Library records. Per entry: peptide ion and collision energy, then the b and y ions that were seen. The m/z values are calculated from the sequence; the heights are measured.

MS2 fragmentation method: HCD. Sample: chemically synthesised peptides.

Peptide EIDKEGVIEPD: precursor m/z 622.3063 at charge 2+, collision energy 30
```
mz:134.045 y:6.0 ion:y1
mz:231.098 y:100.0 ion:y2
mz:243.134 y:4.0 ion:b2
mz:358.161 y:1.0 ion:b3
mz:360.140 y:2.0 ion:y3
mz:486.256 y:1.0 ion:b4
mz:615.298 y:3.0 ion:b5
mz:771.388 y:14.0 ion:b7
mz:884.472 y:7.0 ion:b8
mz:1001.479 y:3.0 ion:y9
mz:1013.515 y:18.0 ion:b9
```

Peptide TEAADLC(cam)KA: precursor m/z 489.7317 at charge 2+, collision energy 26
```
mz:218.150 y:9.0 ion:y2
mz:231.098 y:73.0 ion:b2
mz:302.135 y:18.0 ion:b3
mz:373.172 y:2.0 ion:b4
mz:374.687 y:1.0 ion:y7++
mz:378.181 y:13.0 ion:y3
mz:488.199 y:2.0 ion:b5
mz:491.265 y:10.0 ion:y4
mz:601.283 y:1.0 ion:b6
mz:606.292 y:17.0 ion:y5
mz:677.329 y:27.0 ion:y6
mz:748.366 y:100.0 ion:y7
mz:877.408 y:6.0 ion:y8
```

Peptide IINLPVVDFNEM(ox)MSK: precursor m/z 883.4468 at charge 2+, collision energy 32
```
mz:147.113 y:1.0 ion:y1
mz:227.175 y:31.0 ion:b2
mz:234.145 y:2.0 ion:y2
mz:341.218 y:100.0 ion:b3
mz:365.185 y:2.0 ion:y3
mz:454.302 y:8.0 ion:b4
mz:512.221 y:4.0 ion:y4
mz:641.263 y:3.0 ion:y5
mz:656.799 y:12.0 ion:y11++
mz:755.306 y:5.0 ion:y6
mz:902.375 y:9.0 ion:y7
mz:1017.402 y:11.0 ion:y8
mz:1116.470 y:11.0 ion:y9
mz:1215.538 y:5.0 ion:y10
mz:1312.591 y:54.0 ion:y11
mz:1425.675 y:3.0 ion:y12
mz:1539.718 y:4.0 ion:y13
```

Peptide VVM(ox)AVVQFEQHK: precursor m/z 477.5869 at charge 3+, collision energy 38
```
mz:147.113 y:47.0 ion:y1
mz:199.144 y:49.0 ion:b2
mz:284.172 y:100.0 ion:y2
mz:346.180 y:41.0 ion:b3
mz:412.230 y:31.0 ion:y3
mz:417.217 y:70.0 ion:b4
mz:516.285 y:20.0 ion:b5
mz:541.273 y:32.0 ion:y4
mz:688.341 y:73.0 ion:y5
mz:816.400 y:31.0 ion:y6
mz:915.468 y:65.0 ion:y7
mz:1014.537 y:17.0 ion:y8
```

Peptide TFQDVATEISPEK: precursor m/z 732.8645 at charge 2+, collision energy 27
```
mz:147.113 y:4.0 ion:y1
mz:249.123 y:38.0 ion:b2
mz:373.208 y:39.0 ion:y3
mz:377.182 y:14.0 ion:b3
mz:460.240 y:46.0 ion:y4
mz:492.209 y:28.0 ion:b4
mz:591.277 y:19.0 ion:b5
mz:608.806 y:27.0 ion:y11++
mz:662.314 y:6.0 ion:b6
mz:682.341 y:5.0 ion:y12++
mz:702.367 y:17.0 ion:y6
mz:763.362 y:2.0 ion:b7
mz:803.415 y:46.0 ion:y7
mz:874.452 y:100.0 ion:y8
mz:892.405 y:3.0 ion:b8
mz:973.520 y:28.0 ion:y9
mz:1005.489 y:3.0 ion:b9
mz:1088.547 y:61.0 ion:y10
mz:1092.521 y:2.0 ion:b10
mz:1216.606 y:49.0 ion:y11
```

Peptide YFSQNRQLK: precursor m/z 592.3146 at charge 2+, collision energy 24
```
mz:147.113 y:32.0 ion:y1
mz:260.197 y:14.0 ion:y2
mz:311.139 y:36.0 ion:b2
mz:388.255 y:2.0 ion:y3
mz:393.733 y:2.0 ion:y6++
mz:398.171 y:8.0 ion:b3
mz:437.249 y:71.0 ion:y7++
mz:462.720 y:11.0 ion:b7++
mz:510.783 y:42.0 ion:y8++
mz:519.262 y:13.0 ion:b8++
mz:544.357 y:6.0 ion:y4
mz:658.399 y:18.0 ion:y5
mz:786.458 y:14.0 ion:y6
mz:796.374 y:8.0 ion:b6
mz:873.490 y:100.0 ion:y7
mz:924.432 y:20.0 ion:b7
mz:1020.559 y:9.0 ion:y8
mz:1037.516 y:51.0 ion:b8
```

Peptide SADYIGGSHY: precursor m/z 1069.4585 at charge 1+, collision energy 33
```
mz:159.076 y:5.0 ion:b2
mz:274.103 y:50.0 ion:b3
mz:319.140 y:99.0 ion:y2
mz:406.172 y:29.0 ion:y3
mz:437.167 y:29.0 ion:b4
mz:463.194 y:27.0 ion:y4
mz:520.215 y:100.0 ion:y5
mz:550.251 y:6.0 ion:b5
mz:607.272 y:2.0 ion:b6
mz:633.299 y:32.0 ion:y6
mz:664.294 y:2.0 ion:b7
mz:751.326 y:6.0 ion:b8
mz:796.362 y:28.0 ion:y7
mz:888.385 y:17.0 ion:b9
mz:911.389 y:11.0 ion:y8
```

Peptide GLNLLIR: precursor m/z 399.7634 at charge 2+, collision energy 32
```
mz:171.113 y:19.0 ion:b2
mz:175.119 y:26.0 ion:y1
mz:285.156 y:12.0 ion:b3
mz:288.203 y:23.0 ion:y2
mz:398.240 y:2.0 ion:b4
mz:401.287 y:45.0 ion:y3
mz:514.371 y:31.0 ion:y4
mz:628.414 y:100.0 ion:y5
```

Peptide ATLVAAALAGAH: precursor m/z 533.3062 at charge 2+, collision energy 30
```
mz:156.077 y:19.0 ion:y1
mz:173.092 y:24.0 ion:b2
mz:227.114 y:6.0 ion:y2
mz:284.135 y:24.0 ion:y3
mz:286.176 y:19.0 ion:b3
mz:305.669 y:2.0 ion:y7++
mz:355.172 y:23.0 ion:y4
mz:385.245 y:15.0 ion:b4
mz:456.282 y:6.0 ion:b5
mz:468.257 y:20.0 ion:y5
mz:527.319 y:4.0 ion:b6
mz:539.294 y:29.0 ion:y6
mz:610.331 y:62.0 ion:y7
mz:681.368 y:100.0 ion:y8
mz:780.436 y:42.0 ion:y9
mz:893.520 y:10.0 ion:y10
```